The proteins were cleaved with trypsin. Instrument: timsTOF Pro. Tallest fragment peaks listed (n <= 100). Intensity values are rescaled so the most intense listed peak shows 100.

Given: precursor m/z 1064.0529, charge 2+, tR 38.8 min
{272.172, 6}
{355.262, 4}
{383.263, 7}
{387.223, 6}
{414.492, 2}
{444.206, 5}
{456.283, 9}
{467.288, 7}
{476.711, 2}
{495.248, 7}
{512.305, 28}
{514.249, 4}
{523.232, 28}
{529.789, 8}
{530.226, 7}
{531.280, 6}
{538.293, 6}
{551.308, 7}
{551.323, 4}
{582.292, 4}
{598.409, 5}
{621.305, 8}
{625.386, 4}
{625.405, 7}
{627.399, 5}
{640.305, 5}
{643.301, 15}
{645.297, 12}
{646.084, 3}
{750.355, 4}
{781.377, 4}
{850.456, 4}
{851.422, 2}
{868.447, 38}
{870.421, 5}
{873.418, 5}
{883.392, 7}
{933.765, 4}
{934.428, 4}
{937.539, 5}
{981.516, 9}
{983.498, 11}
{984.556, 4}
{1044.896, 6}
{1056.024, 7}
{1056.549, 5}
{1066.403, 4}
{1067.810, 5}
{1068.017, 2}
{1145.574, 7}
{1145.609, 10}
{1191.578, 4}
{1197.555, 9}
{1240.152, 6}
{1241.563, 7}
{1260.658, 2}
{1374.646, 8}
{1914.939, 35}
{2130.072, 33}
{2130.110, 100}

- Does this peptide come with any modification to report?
  Reportable modification: yes; carbamidomethylation on C16.

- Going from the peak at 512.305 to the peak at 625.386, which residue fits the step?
  gap=113.081; residue=leucine or isoleucine (L/I); residue mass=113.084

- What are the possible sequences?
    IVGLELGADDYLPKPC(cam)NPR, probability 99%

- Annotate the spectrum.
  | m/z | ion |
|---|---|
| 868.447 | y7 |
| 1914.939 | y17 |
| 512.305 | b5 |
| 643.301 | y5 |
| 983.498 | b10 |
| 981.516 | y8 |
| 621.305 | y10-H2O++ |
| 1374.646 | y11 |
| 383.263 | b4 |
| 272.172 | y2 |
| 850.456 | b9-H2O |
| 625.386 | b6 |
| 851.422 | y7-NH3 |